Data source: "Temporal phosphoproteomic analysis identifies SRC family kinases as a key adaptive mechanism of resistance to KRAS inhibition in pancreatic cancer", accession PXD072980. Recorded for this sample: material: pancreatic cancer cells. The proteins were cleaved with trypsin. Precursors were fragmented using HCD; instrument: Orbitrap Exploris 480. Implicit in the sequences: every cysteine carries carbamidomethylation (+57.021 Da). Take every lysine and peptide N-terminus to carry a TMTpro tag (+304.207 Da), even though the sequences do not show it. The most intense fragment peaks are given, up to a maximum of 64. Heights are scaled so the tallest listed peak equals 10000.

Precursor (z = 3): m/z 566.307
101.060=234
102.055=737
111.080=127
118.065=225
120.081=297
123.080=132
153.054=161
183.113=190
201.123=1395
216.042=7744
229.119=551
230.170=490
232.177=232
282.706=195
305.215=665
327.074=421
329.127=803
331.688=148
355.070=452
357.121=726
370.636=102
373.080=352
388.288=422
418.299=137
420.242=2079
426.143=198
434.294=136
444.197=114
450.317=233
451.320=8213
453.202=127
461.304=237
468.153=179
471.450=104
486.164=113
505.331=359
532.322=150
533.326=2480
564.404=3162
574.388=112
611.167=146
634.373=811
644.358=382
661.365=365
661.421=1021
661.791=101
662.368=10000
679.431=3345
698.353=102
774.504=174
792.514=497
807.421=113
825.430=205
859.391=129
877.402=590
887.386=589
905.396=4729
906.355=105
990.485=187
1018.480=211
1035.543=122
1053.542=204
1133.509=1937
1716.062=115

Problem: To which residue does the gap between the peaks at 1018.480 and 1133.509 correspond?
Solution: Delta = 115.029; match: aspartate (D) (residue mass 115.027).

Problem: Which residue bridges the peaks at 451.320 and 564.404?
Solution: The spacing comes out at 113.084. That corresponds to leucine or isoleucine (L/I), residue mass 113.084.

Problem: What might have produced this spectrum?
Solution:
1) DLEY[Phospho]LDLK | firm, 99%

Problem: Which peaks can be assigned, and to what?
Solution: 102.055: Imm-E, 201.123: internal LD-CO, 216.042: Imm-Y(ph), 229.119: internal LD, 282.706: y2(2+), 305.215: tag ion, 329.127: internal Y[Phospho]L-CO, 355.070: internal EY[Phospho]-H2O, 357.121: internal Y[Phospho]L, 373.080: internal EY[Phospho], 420.242: b1, 434.294: y1-NH3, 451.320: y1, 468.153: internal LEY[Phospho]-H2O, 486.164: internal LEY[Phospho], 505.331: a2, 533.326: b2, 564.404: y2, 634.373: a3, 644.358: b3-H2O, 661.421: y3-H2O, 662.368: b3, 679.431: y3, 774.504: y4-H2O, 792.514: y4, 877.402: a4, 887.386: b4-H2O, 905.396: b4, 990.485: a5, 1018.480: b5, 1035.543: y5, 1133.509: b6

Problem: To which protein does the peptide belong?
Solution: Pleckstrin homology domain-containing family A member 7 (PLEKHA7, Q6IQ23), residues 662 to 669.

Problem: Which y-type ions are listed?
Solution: y1, y2, y3, y4 and y5.

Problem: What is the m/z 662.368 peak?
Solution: Ion: b3. m/z: 662.368. Corresponds to the first 3 residues (DLE), charge 1+.

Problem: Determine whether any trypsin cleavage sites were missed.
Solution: No missed cleavages.